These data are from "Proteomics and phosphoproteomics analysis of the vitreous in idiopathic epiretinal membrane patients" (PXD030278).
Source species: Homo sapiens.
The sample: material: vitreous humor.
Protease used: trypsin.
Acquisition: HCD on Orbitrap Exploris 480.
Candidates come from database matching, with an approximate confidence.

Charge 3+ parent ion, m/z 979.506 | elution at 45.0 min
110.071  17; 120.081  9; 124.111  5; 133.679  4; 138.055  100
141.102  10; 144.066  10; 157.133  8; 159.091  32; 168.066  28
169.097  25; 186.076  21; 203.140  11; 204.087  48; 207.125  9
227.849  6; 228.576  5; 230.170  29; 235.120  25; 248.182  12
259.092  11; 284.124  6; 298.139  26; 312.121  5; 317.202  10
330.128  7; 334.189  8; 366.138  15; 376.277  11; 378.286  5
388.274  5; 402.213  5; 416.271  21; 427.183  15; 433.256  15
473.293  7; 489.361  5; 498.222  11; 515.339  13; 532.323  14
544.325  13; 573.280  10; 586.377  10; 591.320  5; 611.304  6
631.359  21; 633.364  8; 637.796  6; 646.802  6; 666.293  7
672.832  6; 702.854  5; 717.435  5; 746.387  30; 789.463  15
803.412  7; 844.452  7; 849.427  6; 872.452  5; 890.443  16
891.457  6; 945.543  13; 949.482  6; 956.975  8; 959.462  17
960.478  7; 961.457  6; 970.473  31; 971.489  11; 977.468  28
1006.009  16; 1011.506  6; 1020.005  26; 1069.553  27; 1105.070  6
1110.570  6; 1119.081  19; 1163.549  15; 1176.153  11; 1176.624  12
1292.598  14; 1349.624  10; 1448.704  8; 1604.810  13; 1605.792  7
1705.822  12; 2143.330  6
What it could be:
#1 (+229.16)-SVGASDGSSWEGVGVTPHVVVPAEEALA (fairly high)
PTMs: a TMT 6/10/11-plex tag on the N-terminus
Elemental formula: C126[13C]4H203N32[15N]O44
Explained intensity: 47%
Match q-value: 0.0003
Protein's organism: Homo sapiens
Peaks accounted for:
110.071  immonium H
159.091  immonium W
203.140  y2
230.170  whole tag
298.139  PAE internal
312.121  AEE-H2O internal
317.202  b1
330.128  AEE internal
334.189  PHV internal
388.274  a2
416.271  b2
427.183  PAEE internal
433.256  PHVV internal
473.293  b3
498.222  PAEEA internal
532.323  PHVVV internal
544.325  b4
611.304  PAEEAL internal
631.359  b5
746.387  b6
803.412  b7
890.443  b8
949.482  a9
959.462  b9-H2O
961.457  b18-H2O^2
970.473  b18^2
977.468  b9
1020.005  b19^2
1069.553  b20^2
1119.081  b21^2
1163.549  b10
1292.598  b11
1349.624  b12
1448.704  b13
1705.822  b16